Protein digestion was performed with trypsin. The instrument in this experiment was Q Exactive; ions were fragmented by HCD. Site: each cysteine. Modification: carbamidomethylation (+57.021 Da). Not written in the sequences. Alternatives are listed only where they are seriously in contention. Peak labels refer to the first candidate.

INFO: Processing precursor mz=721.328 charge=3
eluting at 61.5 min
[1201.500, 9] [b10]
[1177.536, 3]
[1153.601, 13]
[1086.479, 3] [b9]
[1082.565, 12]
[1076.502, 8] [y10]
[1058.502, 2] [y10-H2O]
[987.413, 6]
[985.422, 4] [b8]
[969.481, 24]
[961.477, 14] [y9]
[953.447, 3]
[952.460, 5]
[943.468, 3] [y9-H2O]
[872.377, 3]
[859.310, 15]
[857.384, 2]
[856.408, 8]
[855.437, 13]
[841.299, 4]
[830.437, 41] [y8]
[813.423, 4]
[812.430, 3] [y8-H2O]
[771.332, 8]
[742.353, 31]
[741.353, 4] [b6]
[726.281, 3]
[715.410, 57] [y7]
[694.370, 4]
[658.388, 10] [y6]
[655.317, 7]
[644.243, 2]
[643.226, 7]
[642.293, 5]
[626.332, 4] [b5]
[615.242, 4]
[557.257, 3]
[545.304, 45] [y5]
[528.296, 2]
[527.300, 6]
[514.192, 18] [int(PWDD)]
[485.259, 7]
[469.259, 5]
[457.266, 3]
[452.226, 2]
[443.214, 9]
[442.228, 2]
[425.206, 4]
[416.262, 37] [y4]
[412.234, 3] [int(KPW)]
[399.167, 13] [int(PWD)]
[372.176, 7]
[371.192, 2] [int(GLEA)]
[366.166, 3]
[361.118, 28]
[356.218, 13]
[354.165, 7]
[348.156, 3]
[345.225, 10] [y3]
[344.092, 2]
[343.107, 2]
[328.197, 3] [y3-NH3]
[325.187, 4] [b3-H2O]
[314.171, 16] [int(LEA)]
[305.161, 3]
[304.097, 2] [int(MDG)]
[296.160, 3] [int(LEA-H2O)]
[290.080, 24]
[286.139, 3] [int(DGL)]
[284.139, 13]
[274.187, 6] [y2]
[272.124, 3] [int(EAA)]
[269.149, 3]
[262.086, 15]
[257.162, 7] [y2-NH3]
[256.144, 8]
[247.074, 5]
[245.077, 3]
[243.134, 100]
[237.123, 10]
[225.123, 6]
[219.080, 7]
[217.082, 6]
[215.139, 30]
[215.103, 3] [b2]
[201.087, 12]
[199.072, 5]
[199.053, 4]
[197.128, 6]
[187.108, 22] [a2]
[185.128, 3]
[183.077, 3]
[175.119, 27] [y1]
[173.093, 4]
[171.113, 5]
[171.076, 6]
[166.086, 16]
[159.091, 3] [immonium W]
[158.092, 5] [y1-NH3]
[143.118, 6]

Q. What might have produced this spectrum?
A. DVKPWDDETDMDGLEAAVR
Reliability: firm

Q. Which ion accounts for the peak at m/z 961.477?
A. At m/z 961.477: y9, corresponding to the last 9 residues (MDGLEAAVR), charge 1+.

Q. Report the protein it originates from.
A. Elongation factor 1-beta (MMYC01_202552, A0A175W804), residues 150 to 168.